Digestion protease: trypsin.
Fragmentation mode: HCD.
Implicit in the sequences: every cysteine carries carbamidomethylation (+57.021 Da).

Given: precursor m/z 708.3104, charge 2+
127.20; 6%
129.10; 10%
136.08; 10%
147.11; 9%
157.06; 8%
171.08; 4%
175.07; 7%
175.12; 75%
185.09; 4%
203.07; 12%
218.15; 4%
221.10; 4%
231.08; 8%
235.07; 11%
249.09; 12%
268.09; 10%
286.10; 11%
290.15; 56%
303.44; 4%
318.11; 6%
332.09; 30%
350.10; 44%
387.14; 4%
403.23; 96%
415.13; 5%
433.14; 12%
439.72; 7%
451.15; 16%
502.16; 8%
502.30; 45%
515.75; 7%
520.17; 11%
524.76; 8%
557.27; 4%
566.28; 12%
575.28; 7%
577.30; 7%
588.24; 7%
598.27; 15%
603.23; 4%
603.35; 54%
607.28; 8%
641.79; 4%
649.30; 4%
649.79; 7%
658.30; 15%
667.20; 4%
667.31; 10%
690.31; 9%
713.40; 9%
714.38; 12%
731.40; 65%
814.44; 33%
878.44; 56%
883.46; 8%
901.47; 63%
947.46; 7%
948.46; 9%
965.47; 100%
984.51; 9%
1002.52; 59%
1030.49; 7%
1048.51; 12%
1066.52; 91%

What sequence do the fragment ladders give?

The precursor's neutral mass is 1414.606 Da, given m/z 708.3104 and charge 2+.

From the C-terminus, the y series, with water plus one proton (19.018) as its origin:
y1 175.12: +156.10 = R
y2 290.15: +115.03 = D
y3 403.23: +113.08 = L/I
y4 502.30: +99.07 = V
y5 603.35: +101.05 = T
y6 731.40: +128.05 = Q
y7 878.44: +147.04 = M(+15.99)
y8 965.47: +87.03 = S
y9 1066.52: +101.05 = T
Mass difference, last y ion to MH+: 349.09 = residues not identified by this step

Start at 1.007 (a proton) and follow the b series from the N-terminus:
b2 203.07: +202.06 = a gap that may be A + M, or D + S (this step gives no order)
b3 350.10: +147.03 = M(+15.99)
b4 451.15: +101.05 = T

That gives [202.06]M(ox)TSM(ox)QTVLDR; these steps do not settle the rest. L stands for leucine or isoleucine, which have the same mass.

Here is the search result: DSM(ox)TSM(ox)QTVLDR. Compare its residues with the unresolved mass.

202.06: DS, 202.059 by calculation
Total: 1414.607 Da calculated, 1414.606 Da from the precursor.

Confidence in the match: 99%
Annotation:
175.07: a2
175.12: y1
203.07: b2
221.10: internal M(ox)T-CO
231.08: internal M(ox)T-H2O
235.07: internal SM(ox)
249.09: internal M(ox)T
286.10: b3-CH4SO
290.15: y2
332.09: b3-H2O
350.10: b3
403.23: y3
433.14: b4-H2O
439.72: y7^2
451.15: b4
502.30: y4
520.17: b5-H2O
524.76: y9-H2O^2
575.28: y10-CH4SO^2
598.27: y10-H2O^2
603.35: y5
607.28: y10^2
641.79: y11-H2O^2
713.40: y6-H2O
714.38: y6-NH3
731.40: y6
814.44: y7-CH4SO
878.44: y7
901.47: y8-CH4SO
947.46: y8-H2O
965.47: y8
1002.52: y9-CH4SO
1048.51: y9-H2O
1066.52: y9